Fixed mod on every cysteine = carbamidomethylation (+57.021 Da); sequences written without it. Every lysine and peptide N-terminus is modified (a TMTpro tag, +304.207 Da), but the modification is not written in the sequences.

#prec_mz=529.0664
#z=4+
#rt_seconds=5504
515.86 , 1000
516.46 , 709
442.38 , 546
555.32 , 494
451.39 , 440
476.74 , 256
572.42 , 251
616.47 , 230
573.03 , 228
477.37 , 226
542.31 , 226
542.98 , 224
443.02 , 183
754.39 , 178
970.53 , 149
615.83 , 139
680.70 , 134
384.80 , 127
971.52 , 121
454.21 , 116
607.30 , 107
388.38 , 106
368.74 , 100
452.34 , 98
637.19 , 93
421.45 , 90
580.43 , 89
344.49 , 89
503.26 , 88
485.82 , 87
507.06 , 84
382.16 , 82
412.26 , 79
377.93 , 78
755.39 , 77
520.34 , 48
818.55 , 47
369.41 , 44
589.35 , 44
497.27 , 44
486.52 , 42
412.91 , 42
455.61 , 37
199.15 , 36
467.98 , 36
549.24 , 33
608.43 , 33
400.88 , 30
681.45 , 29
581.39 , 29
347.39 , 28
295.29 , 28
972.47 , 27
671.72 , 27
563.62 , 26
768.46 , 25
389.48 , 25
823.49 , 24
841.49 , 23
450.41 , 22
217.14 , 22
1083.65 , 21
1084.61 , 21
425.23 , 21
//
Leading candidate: NSTFSEIFKK
Certainty: near certain
Modified residues: only the fixed ones; Mass error: -1.7 ppm; Share of listed intensity explained: 52%; Cleavages seen: 7 of 9; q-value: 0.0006; Organism: Homo sapiens; Precursor neutral mass: 2112.236 Da
Marked peaks:
- 412.26: b5-H2O++
- 421.45: b5++
- 442.38: y2++
- 451.39: y1
- 452.34: y1 M+1
- 454.21: y6+++
- 476.74: b6-H2O++
- 485.82: b6++
- 503.26: y7+++
- 515.86: y3++
- 542.31: b7++
- 572.42: y4++
- 589.35: b3-H2O
- 607.30: b3
- 608.43: b3 M+1
- 615.83: b8++
- 637.19: y5++
- 680.70: y6++
- 754.39: b4
- 755.39: b4 M+1
- 841.49: b5
- 970.53: b6
- 1083.65: b7

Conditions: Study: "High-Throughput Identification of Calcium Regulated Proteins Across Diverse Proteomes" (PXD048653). Sample origin: Homo sapiens. HEK293T lysate mixed with EGTA, CaCl2, MgCl2 or both, heated 42-62 °C, soluble fraction collected; reduced, alkylated, SP3 cleanup, LysC/trypsin digestion, TMTpro labelling, fractionation; Orbitrap Eclipse LC-MS/MS. Experimental condition: strain: HEK293T; material: cell lysate, soluble fraction after heating; treatment: thermal gradient 42-62 °C (PISA); fraction: 3. The peptides result from digestion with trypsin. Measured on Orbitrap Eclipse (CID). Fragment masses are of low resolution, good to about 0.5 m/z.